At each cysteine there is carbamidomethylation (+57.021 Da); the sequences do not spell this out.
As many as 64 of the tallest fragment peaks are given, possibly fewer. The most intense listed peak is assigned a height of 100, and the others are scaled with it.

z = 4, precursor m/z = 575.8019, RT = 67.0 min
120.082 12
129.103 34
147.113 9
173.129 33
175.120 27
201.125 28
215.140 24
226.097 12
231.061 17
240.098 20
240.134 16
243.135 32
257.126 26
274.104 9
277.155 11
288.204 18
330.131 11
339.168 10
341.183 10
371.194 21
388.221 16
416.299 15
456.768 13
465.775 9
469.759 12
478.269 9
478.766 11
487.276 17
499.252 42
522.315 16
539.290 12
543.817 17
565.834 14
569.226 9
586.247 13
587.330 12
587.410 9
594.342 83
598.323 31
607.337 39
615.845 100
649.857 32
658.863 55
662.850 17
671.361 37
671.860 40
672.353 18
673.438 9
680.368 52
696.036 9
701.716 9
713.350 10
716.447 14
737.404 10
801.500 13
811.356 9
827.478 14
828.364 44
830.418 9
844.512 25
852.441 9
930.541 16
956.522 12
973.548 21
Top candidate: LEQQVDDLEGSLEQEK(+43.01)KIR
Est. probability: 45%
Not ruled out: LEQQVDDLEGSLEQEK(+43.01)KLR, 45%; other, 10%
Leucine and isoleucine cannot be told apart here.
Precursor neutral mass: 2299.178 Da
Labelled peaks, assuming the first: 173.129 is int. SL-CO, 175.120 is y1, 201.125 is int. SL, 215.140 is a2, 231.061 is int. DD, 243.135 is b2, 257.126 is int. QQ, 274.104 is int. EGS, 288.204 is y2, 330.131 is int. VDD, 371.194 is b3, 416.299 is y3, 478.269 is y7-H2O^2, 478.766 is y7-NH3^2, 487.276 is y7^2, 499.252 is b4, 543.817 is y8^2, 587.330 is y9^2, 598.323 is b5, 607.337 is y10-NH3^2, 615.845 is y10^2, 671.361 is y11-H2O^2, 671.860 is y11-NH3^2, 680.368 is y11^2, 713.350 is b6, 716.447 is y5, 811.356 is b7-NH3, 827.478 is y6-NH3, 844.512 is y6, 956.522 is y7-NH3, 973.548 is y7

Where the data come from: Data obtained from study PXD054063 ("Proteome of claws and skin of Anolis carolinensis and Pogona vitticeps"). Species listed for the study: Anolis carolinensis and Pogona vitticeps. Recorded for this sample: material: back skin. Digestion was done with trypsin. Fragment spectra were generated by HCD and measured on Orbitrap Exploris 480.